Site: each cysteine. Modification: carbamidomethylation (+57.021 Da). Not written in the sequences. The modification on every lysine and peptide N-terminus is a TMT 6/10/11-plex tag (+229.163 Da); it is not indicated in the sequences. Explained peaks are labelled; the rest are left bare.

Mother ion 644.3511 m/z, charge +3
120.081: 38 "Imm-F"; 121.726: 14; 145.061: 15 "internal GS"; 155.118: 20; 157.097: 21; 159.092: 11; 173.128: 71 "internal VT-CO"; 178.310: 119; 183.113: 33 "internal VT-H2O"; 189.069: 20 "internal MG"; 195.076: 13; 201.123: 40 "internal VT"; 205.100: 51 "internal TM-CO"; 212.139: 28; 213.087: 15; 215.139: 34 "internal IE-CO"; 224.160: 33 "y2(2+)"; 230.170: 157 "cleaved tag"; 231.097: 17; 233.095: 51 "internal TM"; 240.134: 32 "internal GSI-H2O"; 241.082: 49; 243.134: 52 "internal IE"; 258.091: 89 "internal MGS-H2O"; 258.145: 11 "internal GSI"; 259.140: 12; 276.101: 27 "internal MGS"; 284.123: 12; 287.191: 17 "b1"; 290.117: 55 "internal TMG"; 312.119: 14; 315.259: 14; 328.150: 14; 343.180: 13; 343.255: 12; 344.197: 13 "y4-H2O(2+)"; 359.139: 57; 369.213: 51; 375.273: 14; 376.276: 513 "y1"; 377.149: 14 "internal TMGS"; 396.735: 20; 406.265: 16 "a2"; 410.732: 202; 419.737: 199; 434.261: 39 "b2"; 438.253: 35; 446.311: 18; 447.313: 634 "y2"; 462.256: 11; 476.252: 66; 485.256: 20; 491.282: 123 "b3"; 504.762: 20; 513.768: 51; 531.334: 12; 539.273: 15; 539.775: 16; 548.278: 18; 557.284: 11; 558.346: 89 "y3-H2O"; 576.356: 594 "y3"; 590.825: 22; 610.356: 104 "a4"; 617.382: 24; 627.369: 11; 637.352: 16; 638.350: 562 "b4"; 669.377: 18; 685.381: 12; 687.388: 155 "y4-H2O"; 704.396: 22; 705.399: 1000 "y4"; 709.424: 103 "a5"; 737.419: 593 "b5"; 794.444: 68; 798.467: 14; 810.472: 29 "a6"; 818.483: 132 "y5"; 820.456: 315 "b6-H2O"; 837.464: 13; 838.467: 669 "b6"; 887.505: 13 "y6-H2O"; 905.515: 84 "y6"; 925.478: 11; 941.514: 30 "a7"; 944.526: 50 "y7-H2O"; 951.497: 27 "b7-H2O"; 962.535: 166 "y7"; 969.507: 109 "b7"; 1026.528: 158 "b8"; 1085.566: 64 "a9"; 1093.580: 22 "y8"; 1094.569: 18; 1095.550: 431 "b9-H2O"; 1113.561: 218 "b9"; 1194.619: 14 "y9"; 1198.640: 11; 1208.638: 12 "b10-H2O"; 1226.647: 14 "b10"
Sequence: GFGFVTMGSIEEAK
ID confidence: confident
Modified residues: only the fixed ones
Monoisotopic mass: 1930.0276 Da
Intensity explained: 84%
Order taken from the database: none

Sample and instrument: The sample was prepared from Arabidopsis thaliana. Experimental condition: strain: Col-4; material: seedlings; genotype: wild type; medium: half-strength Murashige and Skoog, 1% sucrose, agar; fraction: 5. The proteins underwent trypsin digestion. Acquired on Orbitrap Fusion Lumos with HCD.